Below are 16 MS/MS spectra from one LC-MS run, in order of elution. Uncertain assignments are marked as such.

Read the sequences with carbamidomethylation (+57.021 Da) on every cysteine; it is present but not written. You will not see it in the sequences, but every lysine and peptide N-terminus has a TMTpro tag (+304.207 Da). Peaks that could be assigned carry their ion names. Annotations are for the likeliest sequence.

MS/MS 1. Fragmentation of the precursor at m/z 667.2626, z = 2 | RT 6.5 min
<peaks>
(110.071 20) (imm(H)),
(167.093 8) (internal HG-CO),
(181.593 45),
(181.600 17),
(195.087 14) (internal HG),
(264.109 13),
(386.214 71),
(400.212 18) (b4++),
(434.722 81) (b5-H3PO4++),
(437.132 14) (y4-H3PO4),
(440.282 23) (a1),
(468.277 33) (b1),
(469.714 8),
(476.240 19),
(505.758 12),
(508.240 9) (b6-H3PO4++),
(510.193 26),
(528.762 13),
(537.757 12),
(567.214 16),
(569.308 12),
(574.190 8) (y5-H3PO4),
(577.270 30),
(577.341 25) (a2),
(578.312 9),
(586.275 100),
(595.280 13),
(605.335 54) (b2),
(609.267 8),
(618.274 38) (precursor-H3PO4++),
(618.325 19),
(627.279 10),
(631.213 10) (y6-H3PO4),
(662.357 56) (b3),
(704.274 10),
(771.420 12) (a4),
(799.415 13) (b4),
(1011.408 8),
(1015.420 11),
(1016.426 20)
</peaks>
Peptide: YHGHS[Phospho]M[Oxidation]SD
Estimated confidence: good, 95%
Close rivals: none close
Elemental formula: C46[13C]7H78N13[15N]2O21PS
Precursor mass error: -1.8 ppm

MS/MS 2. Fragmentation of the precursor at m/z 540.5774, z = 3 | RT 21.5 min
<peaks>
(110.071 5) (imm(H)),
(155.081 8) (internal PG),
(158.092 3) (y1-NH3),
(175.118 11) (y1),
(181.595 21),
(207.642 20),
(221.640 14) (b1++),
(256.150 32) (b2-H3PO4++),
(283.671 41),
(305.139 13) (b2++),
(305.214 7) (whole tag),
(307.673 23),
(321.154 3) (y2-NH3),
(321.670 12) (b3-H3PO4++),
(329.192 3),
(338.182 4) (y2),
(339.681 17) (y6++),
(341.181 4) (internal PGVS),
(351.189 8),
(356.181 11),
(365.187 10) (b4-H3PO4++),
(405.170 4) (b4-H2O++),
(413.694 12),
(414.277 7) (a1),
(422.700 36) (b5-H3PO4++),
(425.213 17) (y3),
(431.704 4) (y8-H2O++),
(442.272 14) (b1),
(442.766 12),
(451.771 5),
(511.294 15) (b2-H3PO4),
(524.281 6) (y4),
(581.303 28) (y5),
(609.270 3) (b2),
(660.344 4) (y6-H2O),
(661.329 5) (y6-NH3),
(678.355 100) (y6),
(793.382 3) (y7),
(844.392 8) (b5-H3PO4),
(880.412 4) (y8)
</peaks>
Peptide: HS[Phospho]MSDPGVSYR
Estimated confidence: firm, 99%
Close rivals: none close
Elemental formula: C59[13C]7H104N17[15N]2O24PS
Precursor mass error: -2.0 ppm
Protein: Pyruvate dehydrogenase E1 component subunit alpha, somatic form, mitochondrial (Pdha1, P35486)
Species: Mus musculus

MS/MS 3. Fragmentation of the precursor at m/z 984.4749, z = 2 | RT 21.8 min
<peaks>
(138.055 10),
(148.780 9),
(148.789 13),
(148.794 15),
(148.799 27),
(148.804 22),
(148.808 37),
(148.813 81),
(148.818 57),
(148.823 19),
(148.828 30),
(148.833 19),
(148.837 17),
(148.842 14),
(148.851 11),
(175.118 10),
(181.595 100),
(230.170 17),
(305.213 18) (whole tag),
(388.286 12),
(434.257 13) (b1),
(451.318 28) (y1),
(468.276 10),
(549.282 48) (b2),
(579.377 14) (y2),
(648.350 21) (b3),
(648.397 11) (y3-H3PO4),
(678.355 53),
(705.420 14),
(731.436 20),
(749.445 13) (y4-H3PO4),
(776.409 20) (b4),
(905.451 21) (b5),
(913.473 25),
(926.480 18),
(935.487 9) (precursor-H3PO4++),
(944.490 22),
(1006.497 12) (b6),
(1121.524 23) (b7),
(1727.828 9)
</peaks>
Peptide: EDVQETDTS[Phospho]QK
Estimated confidence: good, 95%
Close rivals: EDVQETDT[Phospho]SQK, speculative, 5%
Elemental formula: C66[13C]14H133N16[15N]4O34P
Precursor mass error: -1.5 ppm

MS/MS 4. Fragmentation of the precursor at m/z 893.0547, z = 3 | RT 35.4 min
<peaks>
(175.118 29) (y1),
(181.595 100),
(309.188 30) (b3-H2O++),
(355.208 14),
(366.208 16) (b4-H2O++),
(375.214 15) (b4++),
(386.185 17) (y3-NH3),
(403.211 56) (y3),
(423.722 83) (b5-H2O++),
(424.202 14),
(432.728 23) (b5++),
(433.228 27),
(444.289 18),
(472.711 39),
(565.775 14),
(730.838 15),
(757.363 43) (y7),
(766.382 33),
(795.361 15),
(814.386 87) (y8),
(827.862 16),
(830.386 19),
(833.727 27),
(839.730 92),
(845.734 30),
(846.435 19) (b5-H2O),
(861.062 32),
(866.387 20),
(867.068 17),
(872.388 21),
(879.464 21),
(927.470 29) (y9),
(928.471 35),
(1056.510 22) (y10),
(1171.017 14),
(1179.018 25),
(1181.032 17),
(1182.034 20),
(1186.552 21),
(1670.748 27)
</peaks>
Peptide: RSSNN[Deamidated]GGM[Oxidation]S[Phospho]AEEEIGPGAEPMR
Estimated confidence: good, 90%
Close rivals: none close
Elemental formula: C97[13C]7H171N30[15N]2O44PS2
Precursor mass error: -2.2 ppm
Protein: LOC633594 protein (Mylk3, B2RQL6)
Species: Mus musculus

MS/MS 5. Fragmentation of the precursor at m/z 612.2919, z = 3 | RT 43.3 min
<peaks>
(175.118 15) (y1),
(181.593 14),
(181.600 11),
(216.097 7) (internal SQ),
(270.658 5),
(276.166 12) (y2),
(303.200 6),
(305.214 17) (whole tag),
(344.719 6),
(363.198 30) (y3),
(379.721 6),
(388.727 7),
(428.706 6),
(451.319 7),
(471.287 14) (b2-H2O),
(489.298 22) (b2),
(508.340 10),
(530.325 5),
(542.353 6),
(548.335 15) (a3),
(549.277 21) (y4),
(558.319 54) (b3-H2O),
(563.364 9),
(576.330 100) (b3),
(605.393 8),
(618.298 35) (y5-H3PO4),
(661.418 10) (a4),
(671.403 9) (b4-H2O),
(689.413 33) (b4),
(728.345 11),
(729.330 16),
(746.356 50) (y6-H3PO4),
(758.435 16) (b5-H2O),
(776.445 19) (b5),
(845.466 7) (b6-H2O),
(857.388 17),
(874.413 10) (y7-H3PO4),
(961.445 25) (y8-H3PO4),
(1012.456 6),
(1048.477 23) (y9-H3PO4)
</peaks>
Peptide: PSSLSSQQS[Phospho]WSTR
Estimated confidence: firm, 98%
Close rivals: none close
Elemental formula: C68[13C]7H121N20[15N]2O29P
Precursor mass error: -2.4 ppm
Protein: LIM domain only 7 (Lmo7, A0AAQ4VMW3)
Species: Mus musculus

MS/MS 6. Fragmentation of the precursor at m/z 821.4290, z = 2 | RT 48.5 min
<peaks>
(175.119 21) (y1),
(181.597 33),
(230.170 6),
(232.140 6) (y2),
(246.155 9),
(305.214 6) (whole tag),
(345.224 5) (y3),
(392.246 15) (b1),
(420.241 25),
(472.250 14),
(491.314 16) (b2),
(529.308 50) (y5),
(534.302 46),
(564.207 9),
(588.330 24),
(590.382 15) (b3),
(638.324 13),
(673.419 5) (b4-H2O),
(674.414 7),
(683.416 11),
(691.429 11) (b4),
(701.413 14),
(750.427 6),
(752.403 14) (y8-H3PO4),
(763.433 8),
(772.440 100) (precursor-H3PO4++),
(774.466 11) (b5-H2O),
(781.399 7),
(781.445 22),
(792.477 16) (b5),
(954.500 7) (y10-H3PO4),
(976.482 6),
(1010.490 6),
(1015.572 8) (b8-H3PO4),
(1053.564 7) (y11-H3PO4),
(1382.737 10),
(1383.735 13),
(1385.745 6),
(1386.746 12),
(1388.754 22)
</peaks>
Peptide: SVVTTPGS[Phospho]PSLGR
Estimated confidence: firm, 99%
Close rivals: none close
Elemental formula: C61[13C]7H118N17[15N]2O25P
Precursor mass error: -1.5 ppm
Protein: Tensin-1 (Tns1, E9Q0S6)
Species: Mus musculus

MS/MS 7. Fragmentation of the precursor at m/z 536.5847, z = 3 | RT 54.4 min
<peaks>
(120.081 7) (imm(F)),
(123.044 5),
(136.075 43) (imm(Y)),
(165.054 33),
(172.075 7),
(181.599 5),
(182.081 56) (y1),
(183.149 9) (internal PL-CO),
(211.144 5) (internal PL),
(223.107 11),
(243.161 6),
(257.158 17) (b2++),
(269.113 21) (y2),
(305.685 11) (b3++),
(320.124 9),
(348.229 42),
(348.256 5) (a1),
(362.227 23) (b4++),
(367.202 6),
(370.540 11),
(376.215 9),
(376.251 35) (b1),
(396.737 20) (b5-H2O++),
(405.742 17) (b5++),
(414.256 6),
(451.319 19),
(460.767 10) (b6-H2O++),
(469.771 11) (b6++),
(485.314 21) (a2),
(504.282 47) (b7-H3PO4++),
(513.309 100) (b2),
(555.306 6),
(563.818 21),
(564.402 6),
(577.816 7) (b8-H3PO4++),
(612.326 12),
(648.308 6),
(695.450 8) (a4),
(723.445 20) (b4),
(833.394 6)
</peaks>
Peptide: AHPLSQS[Phospho]FSSY
Estimated confidence: tentative, 55%
Close rivals: AHPLS[Phospho]QSFSSY, tentative, 45%
Protein: Tumor protein D52-like 2 (Tpd52l2, A2AUD5)
Species: Mus musculus

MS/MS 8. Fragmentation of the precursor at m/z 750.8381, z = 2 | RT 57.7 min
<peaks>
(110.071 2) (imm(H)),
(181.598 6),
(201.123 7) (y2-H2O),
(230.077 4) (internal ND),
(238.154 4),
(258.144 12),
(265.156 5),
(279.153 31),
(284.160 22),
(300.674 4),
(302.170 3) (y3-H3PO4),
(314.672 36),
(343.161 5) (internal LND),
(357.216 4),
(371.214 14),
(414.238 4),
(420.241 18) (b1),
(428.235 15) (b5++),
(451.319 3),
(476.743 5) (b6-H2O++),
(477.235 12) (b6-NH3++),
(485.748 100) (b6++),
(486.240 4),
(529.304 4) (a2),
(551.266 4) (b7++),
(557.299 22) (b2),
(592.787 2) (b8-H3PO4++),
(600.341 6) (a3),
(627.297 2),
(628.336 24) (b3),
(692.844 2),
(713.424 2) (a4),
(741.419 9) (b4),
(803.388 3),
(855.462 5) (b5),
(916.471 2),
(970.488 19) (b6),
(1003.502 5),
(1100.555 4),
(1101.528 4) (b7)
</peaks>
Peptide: DHALNDMT[Phospho]SI
Estimated confidence: fair, 70%
Close rivals: DHALNDMTS[Phospho]I, speculative, 25%

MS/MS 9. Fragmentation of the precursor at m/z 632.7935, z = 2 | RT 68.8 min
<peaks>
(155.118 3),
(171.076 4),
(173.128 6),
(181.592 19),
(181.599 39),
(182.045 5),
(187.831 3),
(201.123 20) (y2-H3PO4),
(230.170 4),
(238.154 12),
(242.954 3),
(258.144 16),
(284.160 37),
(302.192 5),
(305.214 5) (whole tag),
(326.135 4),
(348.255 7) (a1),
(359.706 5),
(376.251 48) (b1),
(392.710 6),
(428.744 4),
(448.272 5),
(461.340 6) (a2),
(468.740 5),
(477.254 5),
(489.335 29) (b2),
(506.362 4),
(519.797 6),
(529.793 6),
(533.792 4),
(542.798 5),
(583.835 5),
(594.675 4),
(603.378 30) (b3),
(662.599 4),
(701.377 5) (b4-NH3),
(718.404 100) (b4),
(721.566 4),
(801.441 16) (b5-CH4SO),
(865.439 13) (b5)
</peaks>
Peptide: ALNDM[Oxidation]TS[Phospho]I
Estimated confidence: good, 90%
Close rivals: ALNDM[Oxidation]T[Phospho]SI, speculative, 10%
Elemental formula: C43[13C]7H87N10[15N]2O21PS
Precursor mass error: -1.4 ppm

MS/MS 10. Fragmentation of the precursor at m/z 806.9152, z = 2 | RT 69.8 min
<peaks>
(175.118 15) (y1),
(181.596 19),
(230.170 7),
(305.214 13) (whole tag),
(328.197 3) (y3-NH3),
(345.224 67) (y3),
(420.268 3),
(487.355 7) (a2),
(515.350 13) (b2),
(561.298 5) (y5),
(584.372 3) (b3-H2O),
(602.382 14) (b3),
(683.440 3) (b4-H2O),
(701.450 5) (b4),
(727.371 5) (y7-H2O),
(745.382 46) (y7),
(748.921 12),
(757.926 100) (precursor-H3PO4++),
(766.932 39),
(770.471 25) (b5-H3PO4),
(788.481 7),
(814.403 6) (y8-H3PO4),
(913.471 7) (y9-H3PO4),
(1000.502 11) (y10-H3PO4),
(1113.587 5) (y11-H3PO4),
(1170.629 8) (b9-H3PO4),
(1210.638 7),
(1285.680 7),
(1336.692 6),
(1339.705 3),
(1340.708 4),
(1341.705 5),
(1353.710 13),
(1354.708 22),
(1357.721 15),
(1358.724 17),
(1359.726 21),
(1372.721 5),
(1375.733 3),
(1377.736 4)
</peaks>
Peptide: PLSVS[Phospho]PSTDGLR
Estimated confidence: good, 90%
Close rivals: PLSVSPS[Phospho]TDGLR, speculative, 5%
Elemental formula: C60[13C]7H115N16[15N]2O25P
Precursor mass error: -2.2 ppm

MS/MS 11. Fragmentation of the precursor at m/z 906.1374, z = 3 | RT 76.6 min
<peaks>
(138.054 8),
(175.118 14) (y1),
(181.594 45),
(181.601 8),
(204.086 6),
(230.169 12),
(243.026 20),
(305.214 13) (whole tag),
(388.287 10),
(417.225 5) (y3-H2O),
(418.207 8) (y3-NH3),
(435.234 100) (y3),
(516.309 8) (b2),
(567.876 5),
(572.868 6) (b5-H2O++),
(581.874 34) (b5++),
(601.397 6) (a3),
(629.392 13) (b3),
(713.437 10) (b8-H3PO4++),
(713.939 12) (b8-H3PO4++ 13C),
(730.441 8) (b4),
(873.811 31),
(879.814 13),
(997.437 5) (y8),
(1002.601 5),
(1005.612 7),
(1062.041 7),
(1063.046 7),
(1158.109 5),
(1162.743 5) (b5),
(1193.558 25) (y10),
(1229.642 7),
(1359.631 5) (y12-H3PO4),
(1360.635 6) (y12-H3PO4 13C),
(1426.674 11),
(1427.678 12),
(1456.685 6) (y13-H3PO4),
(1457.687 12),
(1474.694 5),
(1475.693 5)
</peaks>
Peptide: PNLTKPPS[Phospho]PVTCVSDPYR
Estimated confidence: firm, 99%
Close rivals: none close
Elemental formula: C105[13C]14H193N26[15N]4O37PS
Precursor mass error: -1.8 ppm
Protein: Terminal uridylyltransferase 7 (Tut7, Q5BLK4)
Species: Mus musculus

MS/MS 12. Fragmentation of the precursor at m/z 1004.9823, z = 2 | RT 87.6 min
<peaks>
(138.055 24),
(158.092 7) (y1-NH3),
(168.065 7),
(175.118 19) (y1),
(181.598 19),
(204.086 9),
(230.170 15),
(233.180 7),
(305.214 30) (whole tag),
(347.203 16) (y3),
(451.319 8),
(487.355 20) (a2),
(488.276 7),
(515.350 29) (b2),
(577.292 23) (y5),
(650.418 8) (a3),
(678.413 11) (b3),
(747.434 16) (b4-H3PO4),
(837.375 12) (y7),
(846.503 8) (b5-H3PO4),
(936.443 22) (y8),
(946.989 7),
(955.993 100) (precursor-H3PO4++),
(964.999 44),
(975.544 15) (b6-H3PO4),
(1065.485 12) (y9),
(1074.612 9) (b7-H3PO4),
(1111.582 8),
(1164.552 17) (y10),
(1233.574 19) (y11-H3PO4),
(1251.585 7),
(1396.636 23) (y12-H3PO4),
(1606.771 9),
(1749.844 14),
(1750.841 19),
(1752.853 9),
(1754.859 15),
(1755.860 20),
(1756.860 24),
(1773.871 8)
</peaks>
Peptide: PLYS[Phospho]VEVMETETAR
Estimated confidence: firm, 99%
Close rivals: none close
Elemental formula: C78[13C]7H139N18[15N]2O31PS
Precursor mass error: -2.4 ppm
Protein: Titin (Ttn, A2ASS6)
Species: Mus musculus

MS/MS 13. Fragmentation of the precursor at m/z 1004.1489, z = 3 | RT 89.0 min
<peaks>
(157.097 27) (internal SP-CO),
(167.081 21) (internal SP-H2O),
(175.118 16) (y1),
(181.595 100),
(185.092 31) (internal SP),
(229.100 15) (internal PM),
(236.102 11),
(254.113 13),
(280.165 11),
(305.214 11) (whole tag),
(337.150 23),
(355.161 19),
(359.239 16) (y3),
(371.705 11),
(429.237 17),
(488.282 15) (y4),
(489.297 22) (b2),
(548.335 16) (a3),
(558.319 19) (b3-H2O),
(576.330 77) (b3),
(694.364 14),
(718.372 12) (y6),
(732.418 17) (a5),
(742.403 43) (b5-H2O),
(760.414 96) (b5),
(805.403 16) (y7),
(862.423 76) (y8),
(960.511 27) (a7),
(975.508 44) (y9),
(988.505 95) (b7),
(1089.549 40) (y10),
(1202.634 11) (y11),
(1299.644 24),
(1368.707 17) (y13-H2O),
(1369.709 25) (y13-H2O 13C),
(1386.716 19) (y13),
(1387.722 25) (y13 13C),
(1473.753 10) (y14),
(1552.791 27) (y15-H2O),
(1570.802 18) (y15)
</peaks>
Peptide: PSSPSPMPSST[Phospho]PSPSLNLGSTEEAIR
Estimated confidence: tentative, 50%
Close rivals: PSSPSPMPSS[Phospho]TPSPSLNLGSTEEAIR, speculative, 25%; PSSPSPMPS[Phospho]STPSPSLNLGSTEEAIR, speculative, 20%
Protein: Caveolae-associated protein 2 (Cavin2, Q63918)
Species: Mus musculus

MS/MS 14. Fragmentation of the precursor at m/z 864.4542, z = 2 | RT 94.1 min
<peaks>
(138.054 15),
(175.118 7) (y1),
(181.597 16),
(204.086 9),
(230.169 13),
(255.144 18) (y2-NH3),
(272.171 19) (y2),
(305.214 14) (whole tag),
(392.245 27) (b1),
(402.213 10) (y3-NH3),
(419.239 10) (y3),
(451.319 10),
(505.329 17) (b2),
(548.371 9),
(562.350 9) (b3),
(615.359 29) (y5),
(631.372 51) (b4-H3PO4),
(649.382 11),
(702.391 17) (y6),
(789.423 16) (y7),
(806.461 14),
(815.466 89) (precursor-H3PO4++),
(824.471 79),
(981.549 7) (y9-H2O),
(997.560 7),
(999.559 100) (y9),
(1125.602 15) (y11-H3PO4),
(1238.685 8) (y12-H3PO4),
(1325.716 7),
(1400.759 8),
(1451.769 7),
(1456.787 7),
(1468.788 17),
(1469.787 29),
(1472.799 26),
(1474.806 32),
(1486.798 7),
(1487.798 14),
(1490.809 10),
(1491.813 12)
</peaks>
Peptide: SLGS[Phospho]PLSSPVFPR
Estimated confidence: firm, 99%
Close rivals: none close
Elemental formula: C69[13C]7H124N17[15N]2O24P
Precursor mass error: -2.4 ppm
Protein: Desmin (Des, P31001)
Species: Mus musculus

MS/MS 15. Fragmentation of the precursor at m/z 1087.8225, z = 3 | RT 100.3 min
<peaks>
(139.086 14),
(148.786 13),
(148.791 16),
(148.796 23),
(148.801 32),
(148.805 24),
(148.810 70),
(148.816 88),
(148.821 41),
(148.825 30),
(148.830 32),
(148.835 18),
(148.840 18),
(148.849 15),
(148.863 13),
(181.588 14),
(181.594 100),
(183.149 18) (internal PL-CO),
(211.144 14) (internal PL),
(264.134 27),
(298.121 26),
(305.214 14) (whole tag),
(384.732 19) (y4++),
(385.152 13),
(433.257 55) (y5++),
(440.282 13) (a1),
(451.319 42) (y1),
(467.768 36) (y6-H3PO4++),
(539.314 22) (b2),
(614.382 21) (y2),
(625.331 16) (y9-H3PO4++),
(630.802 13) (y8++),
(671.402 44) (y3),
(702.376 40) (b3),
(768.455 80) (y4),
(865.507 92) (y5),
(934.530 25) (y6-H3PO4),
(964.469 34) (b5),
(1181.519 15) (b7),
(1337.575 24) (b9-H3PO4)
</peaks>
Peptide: YAYFN[Deamidated]GCS[Phospho]SPTAPLSPMS[Phospho]PPGYK
Estimated confidence: good, 90%
Close rivals: none close
Elemental formula: C129[13C]14H213N27[15N]4O47P2S2
Precursor mass error: -1.3 ppm
Protein: Gap junction alpha-1 protein (Gja1, P23242)
Species: Mus musculus

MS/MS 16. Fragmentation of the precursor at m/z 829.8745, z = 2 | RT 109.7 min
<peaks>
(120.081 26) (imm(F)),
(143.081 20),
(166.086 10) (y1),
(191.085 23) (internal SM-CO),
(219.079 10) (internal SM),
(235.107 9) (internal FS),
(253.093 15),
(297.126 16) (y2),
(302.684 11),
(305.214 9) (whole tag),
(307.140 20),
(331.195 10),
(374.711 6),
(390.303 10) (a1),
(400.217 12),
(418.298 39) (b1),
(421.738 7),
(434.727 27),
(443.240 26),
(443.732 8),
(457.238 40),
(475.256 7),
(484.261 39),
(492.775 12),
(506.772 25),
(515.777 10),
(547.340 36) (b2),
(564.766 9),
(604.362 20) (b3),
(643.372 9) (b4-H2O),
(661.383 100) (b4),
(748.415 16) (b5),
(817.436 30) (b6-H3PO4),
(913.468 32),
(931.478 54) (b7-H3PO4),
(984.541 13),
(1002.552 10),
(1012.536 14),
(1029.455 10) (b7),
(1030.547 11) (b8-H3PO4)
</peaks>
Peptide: IEGGSS[Phospho]NVFSMF
Estimated confidence: firm, 98%
Close rivals: none close
Elemental formula: C64[13C]7H109N14[15N]2O25PS
Precursor mass error: -2.4 ppm

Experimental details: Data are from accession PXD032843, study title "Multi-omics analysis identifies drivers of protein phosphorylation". The sample analysed here came from Mus musculus. Sample details: strain: Collaborative Cross strains (mixed in multiplex); material: heart; treatment: fasted 6 hours; extract: Fe-NTA phosphopeptide enrichment; multiplexed samples: male and female mice of 58 Collaborative Cross strains plus pooled reference. Protein cleavage by trypsin. Fragmentation was carried out by HCD.